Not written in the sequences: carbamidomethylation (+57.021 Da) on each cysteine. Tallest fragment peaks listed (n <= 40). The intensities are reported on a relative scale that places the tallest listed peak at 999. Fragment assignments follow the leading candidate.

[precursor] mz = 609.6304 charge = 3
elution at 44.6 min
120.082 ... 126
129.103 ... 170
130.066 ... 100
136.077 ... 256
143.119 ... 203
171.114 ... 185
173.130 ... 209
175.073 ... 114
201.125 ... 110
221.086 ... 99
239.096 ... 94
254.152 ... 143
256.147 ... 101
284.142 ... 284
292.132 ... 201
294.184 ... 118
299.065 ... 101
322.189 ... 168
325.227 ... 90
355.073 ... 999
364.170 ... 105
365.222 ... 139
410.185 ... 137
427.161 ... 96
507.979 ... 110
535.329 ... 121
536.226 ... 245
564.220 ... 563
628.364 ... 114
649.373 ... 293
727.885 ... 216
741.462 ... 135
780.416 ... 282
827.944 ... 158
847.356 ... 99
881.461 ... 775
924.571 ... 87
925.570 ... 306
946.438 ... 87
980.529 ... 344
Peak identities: 120.082 -> immonium F, 129.103 -> y1-H2O, 175.073 -> a2, 294.184 -> y2, 365.222 -> y3, 427.161 -> b4, 535.329 -> y5, 536.226 -> a5, 564.220 -> b5, 649.373 -> y6, 780.416 -> y7, 847.356 -> b7, 881.461 -> y8, 980.529 -> y9
Proposed sequence: N(deam)SSHHPWVTMNGLAFK [confident]
Molecular formula: C82H119N23O23S | Calculated monoisotopic mass: 1825.8570 Da | Share of listed intensity explained: 42% | Cleavages seen: 9 of 15 | Protein: NKG2-A/NKG2-B type II integral membrane protein (KLRC1, P26715) | Residues: 180-195 | Organism: Homo sapiens | Observed mass: 1825.869 Da

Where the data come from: Organism: Homo sapiens. The sample was digested using trypsin. How were the ions fragmented? By HCD.